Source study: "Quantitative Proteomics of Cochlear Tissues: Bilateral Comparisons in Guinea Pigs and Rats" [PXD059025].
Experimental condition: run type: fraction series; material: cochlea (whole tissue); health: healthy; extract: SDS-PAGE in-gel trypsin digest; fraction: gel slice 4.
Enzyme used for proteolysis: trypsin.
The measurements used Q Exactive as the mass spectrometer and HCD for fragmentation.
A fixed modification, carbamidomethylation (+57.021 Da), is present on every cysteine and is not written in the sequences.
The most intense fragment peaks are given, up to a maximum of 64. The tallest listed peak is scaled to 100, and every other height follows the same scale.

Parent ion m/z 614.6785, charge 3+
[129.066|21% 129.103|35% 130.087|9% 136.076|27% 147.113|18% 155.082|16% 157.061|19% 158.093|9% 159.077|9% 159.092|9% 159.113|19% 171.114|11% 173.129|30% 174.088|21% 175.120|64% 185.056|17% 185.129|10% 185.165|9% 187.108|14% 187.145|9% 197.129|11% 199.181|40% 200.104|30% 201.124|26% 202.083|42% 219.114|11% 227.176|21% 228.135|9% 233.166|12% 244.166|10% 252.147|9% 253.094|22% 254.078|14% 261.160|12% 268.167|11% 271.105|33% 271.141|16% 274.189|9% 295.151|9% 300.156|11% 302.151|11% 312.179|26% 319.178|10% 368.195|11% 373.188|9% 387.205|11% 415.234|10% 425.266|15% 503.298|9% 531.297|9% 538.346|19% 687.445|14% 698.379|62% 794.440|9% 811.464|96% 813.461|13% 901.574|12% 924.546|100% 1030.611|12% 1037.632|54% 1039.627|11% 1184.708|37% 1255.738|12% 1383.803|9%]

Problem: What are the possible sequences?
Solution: NSSVAGAAFLLLCLLHR [confident]

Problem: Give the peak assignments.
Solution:
| m/z | ion |
|---|---|
| 129.066 | internal AG |
| 158.093 | y1-NH3 |
| 159.113 | internal SV-CO |
| 171.114 | internal VA |
| 174.088 | a2 |
| 175.120 | y1 |
| 185.056 | b2-NH3 |
| 187.108 | internal SV |
| 199.181 | internal LL-CO |
| 200.104 | internal AGA |
| 202.083 | b2 |
| 219.114 | internal AF |
| 227.176 | internal LL |
| 228.135 | internal VAG |
| 233.166 | internal FL-CO |
| 261.160 | internal FL |
| 271.105 | b3-H2O |
| 271.141 | internal AGAA |
| 295.151 | y2-NH3 |
| 312.179 | y2 |
| 387.205 | internal LLC |
| 425.266 | y3 |
| 538.346 | y4 |
| 698.379 | y5 |
| 794.440 | y6-NH3 |
| 811.464 | y6 |
| 924.546 | y7 |
| 1037.632 | y8 |
| 1184.708 | y9 |
| 1255.738 | y10 |
| 1383.803 | y12 |

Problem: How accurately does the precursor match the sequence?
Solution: The m/z should be 614.6733 in theory, so the error is +8.4 ppm.

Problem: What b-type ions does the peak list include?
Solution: b2.